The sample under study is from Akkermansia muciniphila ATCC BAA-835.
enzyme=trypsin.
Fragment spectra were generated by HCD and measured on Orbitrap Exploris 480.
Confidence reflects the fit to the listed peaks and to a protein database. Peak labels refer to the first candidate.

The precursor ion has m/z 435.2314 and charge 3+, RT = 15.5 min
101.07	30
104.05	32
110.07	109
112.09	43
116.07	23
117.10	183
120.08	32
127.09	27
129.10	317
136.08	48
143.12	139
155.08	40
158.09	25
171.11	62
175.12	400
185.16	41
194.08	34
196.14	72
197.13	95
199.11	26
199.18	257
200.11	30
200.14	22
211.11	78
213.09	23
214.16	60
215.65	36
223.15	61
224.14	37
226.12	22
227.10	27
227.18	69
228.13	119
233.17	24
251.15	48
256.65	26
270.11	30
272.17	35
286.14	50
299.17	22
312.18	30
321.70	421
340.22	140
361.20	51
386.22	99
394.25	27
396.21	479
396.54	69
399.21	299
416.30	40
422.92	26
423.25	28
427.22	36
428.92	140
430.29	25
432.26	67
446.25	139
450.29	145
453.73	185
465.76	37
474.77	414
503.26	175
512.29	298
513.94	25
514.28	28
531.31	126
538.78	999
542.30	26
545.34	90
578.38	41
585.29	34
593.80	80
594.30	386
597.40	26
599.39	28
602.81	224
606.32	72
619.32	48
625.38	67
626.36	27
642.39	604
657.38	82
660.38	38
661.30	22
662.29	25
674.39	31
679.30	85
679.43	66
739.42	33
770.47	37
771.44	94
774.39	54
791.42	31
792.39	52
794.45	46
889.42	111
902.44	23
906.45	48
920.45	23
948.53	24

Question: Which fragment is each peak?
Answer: {"101.07": "imm Q", "104.05": "imm M", "112.09": "imm R-NH3", "158.09": "y1-NH3", "175.12": "y1", "200.14": "a2", "211.11": "b2-NH3", "215.65": "y3(2+)", "228.13": "b2", "286.14": "internal AVD", "299.17": "b3", "396.21": "y6(2+)", "430.29": "y3", "453.73": "y7(2+)", "503.26": "y8(2+)", "538.78": "y9(2+)", "542.30": "y4-NH3", "593.80": "y10-H2O(2+)", "594.30": "y10-NH3(2+)", "602.81": "y10(2+)", "660.38": "y5", "774.39": "y6-NH3", "791.42": "y6", "889.42": "y7-NH3", "906.45": "y7"}

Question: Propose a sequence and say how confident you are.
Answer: VQAVDMTEVRR
Estimated confidence: 0.99
Next best: none close
Probable co-eluting peptide: QLLGPDTKFKR [z=3] - y3 450.29, y5 679.43, y6 794.45, y8 948.53